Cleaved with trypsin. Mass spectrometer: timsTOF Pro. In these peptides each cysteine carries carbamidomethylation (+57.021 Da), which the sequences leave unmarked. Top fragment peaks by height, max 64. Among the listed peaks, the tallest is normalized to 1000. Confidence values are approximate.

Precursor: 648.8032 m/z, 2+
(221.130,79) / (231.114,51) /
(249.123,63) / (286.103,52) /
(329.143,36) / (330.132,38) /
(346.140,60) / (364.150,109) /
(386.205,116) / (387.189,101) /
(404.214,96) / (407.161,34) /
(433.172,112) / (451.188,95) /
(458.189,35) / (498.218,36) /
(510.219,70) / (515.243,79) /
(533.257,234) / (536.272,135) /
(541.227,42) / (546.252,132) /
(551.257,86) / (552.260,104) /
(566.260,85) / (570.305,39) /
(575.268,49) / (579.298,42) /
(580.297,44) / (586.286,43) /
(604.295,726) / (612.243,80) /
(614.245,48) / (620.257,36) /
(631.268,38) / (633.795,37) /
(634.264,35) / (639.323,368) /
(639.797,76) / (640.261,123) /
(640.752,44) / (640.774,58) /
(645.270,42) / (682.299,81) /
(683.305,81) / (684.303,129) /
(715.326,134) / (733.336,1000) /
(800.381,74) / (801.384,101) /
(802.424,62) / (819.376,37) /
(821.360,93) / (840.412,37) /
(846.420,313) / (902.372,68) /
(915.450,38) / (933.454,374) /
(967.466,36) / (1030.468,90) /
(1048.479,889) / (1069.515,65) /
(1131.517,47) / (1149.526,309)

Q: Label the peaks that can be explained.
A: 221.130 [a2], 231.114 [b2-H2O], 249.123 [b2], 329.143 [internal-AEQ], 330.132 [internal-EAE], 346.140 [b3-H2O], 364.150 [b3], 386.205 [y3-H2O], 387.189 [y3-NH3], 404.214 [y3], 433.172 [b4-H2O], 458.189 [internal-EAEQ], 515.243 [y4-H2O], 533.257 [y4], 546.252 [b5-H2O], 566.260 [y10-H2O 2+], 575.268 [y10 2+], 586.286 [y5-H2O], 604.295 [y5], 639.797 [prec-H2O 2+], 715.326 [y6-H2O], 733.336 [y6], 846.420 [y7], 915.450 [y8-H2O], 933.454 [y8], 1030.468 [y9-H2O], 1048.479 [y9], 1131.517 [y10-H2O], 1149.526 [y10]

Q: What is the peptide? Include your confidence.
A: FTDSLEAEQEK 99%

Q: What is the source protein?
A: Uncharacterized protein (EDS130_LOCUS19286, A0A814N8X7, Adineta ricciae), residues 1349 to 1359 (other genes whose proteins hold it: 4).

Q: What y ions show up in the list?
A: y3, y4, y5, y6, y7, y8, y9 and y10.

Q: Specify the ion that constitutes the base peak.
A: You are looking at y6 at m/z 733.336, which corresponds to the last 6 residues (EAEQEK), charge 1+.